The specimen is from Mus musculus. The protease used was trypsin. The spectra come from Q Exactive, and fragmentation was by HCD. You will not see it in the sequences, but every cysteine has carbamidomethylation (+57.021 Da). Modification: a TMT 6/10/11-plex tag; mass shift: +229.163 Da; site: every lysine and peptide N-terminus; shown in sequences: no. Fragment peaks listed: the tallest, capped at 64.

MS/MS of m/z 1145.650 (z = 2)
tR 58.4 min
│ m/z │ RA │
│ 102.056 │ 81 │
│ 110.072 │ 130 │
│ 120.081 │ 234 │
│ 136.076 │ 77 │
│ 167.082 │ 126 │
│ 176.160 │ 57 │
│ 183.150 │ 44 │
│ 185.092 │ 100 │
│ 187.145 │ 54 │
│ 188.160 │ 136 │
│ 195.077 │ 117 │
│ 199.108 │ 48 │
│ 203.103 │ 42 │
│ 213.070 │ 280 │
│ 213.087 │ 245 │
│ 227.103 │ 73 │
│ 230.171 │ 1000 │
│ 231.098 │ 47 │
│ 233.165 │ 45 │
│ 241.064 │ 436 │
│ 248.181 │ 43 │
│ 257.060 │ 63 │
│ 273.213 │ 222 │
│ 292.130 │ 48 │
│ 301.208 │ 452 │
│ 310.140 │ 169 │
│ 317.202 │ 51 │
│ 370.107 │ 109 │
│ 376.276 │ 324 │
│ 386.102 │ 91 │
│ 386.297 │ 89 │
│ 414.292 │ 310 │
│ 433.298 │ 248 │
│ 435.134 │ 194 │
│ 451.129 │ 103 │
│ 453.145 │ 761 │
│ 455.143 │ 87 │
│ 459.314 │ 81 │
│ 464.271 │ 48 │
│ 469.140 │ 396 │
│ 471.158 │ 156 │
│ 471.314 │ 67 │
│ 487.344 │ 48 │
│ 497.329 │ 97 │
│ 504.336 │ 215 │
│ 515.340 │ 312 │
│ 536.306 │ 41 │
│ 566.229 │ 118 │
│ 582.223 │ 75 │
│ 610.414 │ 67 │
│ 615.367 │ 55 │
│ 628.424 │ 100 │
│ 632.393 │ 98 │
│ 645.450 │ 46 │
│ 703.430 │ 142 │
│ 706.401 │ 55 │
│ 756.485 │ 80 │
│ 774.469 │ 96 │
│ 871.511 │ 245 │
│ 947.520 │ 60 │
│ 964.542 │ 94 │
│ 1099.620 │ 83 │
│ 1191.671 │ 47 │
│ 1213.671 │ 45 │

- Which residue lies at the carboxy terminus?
  Lysine (K).

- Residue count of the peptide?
  It has 17 residues.

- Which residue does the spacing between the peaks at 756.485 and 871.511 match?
  The residue matching the gap of 115.026 is aspartate (D), residue mass 115.027.

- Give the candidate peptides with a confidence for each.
  ALTLQDLDNIW[Trp->Kynurenin]AAQAGK
ID confidence: strong, 90%

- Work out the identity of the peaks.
  230.171 → intact tag
273.213 → a(1)+
301.208 → b(1)+
376.276 → y(1)+
386.297 → a(2)+
414.292 → b(2)+
433.298 → y(2)+
487.344 → a(3)+
497.329 → b(3)-H2O+
504.336 → y(3)+
515.340 → b(3)+
610.414 → b(4)-H2O+
615.367 → y(4)-NH3+
628.424 → b(4)+
632.393 → y(4)+
703.430 → y(5)+
756.485 → b(5)+
774.469 → y(6)+
871.511 → b(6)+
947.520 → y(7)-NH3+
964.542 → y(7)+
1099.620 → b(8)+
1191.671 → y(9)+
1213.671 → b(9)+

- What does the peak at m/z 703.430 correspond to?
  The ion observed at m/z 703.430 is y(5)+. It represents the last 5 residues (AQAGK), charge 1+.

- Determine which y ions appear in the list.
  y1, y2, y3, y4, y5, y6, y7 and y9.

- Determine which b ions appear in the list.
  b1, b2, b3, b4, b5, b6, b8 and b9.